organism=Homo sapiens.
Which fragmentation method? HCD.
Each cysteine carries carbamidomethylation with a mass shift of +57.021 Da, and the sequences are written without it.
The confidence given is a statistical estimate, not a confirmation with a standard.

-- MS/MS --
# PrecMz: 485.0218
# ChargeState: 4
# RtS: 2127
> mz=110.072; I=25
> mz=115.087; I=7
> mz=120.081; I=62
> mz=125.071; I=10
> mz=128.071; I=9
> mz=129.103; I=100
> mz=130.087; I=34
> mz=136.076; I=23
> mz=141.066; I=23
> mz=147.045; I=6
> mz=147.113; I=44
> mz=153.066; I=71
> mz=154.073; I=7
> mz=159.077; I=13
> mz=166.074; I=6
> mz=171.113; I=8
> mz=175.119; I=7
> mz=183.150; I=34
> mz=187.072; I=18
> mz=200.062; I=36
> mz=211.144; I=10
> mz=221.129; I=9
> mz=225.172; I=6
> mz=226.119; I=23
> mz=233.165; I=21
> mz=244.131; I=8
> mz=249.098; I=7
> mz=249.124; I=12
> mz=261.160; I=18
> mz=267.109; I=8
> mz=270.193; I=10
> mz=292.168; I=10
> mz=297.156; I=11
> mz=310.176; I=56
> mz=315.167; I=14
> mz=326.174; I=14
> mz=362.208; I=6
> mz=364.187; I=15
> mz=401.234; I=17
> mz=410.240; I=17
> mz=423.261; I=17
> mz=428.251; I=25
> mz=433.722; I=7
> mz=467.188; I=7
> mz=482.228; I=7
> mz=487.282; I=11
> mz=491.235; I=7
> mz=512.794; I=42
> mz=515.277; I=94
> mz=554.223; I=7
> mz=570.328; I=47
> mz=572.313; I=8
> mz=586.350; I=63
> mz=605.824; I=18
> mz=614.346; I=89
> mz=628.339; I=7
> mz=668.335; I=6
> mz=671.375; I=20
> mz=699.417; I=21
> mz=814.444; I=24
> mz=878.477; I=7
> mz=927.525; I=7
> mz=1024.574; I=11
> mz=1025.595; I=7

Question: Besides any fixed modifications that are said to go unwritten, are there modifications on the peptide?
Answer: Nope.

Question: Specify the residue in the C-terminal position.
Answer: Lysine (K)

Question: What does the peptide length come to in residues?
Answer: Peptide length = 17 residues.

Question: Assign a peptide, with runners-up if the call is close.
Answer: RIMNVIGEPIDERGPIK - 99%

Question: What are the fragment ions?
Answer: 147.11 (y1 +K), 699.42 (y6), 814.44 (y7 +D), 927.53 (y8 +I), 1024.57 (y9 +P), 512.79 (y9²⁺), 605.82 (y11²⁺ +GE), 270.19 (b2 +RI), 401.23 (b3 +M), 515.28 (b4 +N), 614.35 (b5 +V), 129.10 (y1-H2O), 130.09 (y1-NH3), 487.28 (a4), 586.35 (a5), 326.17 (internal PID), 668.34 (internal PIDERG)

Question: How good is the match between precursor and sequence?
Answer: Error in ppm: +0.9 (calculated m/z 485.0214).

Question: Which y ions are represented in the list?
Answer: y1, y6, y7, y8, y9 and y11.

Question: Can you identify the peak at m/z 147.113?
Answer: mz=147.113; ion=y1; description=the last residue (K), charge 1+